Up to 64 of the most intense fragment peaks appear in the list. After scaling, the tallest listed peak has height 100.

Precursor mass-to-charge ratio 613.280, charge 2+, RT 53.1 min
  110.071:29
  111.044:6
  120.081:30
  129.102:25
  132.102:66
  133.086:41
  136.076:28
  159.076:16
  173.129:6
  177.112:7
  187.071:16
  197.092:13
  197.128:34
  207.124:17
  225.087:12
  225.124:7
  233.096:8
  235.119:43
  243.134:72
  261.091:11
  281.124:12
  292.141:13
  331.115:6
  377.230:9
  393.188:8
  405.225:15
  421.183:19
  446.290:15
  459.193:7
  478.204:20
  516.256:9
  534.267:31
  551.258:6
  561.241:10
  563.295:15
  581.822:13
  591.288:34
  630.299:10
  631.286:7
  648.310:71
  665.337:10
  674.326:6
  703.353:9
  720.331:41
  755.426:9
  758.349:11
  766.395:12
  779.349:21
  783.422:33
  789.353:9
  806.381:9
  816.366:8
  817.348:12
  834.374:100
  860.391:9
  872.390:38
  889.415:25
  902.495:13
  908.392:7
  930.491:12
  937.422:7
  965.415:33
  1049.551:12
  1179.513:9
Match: GEPHGLENMEL
Estimated confidence: firm
Other contenders: none found
Formula: C51H80N14O19S
Calculated monoisotopic mass: 1224.5445 Da
Share of listed intensity explained: 50%
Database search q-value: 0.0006
From protein: RE1-silencing transcription factor (REST, Q13127)
Neutral mass: 1224.545 Da
Ion assignments: 110.071 -> imm H, 132.102 -> y(1), 159.076 -> a(2), 187.071 -> b(2), 243.134 -> y(2)-H2O, 292.141 -> internal-PHG, 393.188 -> a(4), 405.225 -> internal-PHGL, 421.183 -> b(4), 478.204 -> b(5), 534.267 -> internal-PHGLE, 563.295 -> a(6), 591.288 -> b(6), 648.310 -> internal-PHGLEN, 720.331 -> b(7), 806.381 -> a(8), 816.366 -> b(8)-H2O, 817.348 -> b(8)-NH3, 834.374 -> b(8), 937.422 -> a(9), 965.415 -> b(9)

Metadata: Material from Homo sapiens was analysed. Recorded for this sample: material: lung tumor tissue; clinical group: non-small cell lung carcinoma; extract: MHC class I immunoprecipitation (W6/32), eluted peptides. The peptides went into the measurement without being digested by a protease. The peptides were measured on orbitrap.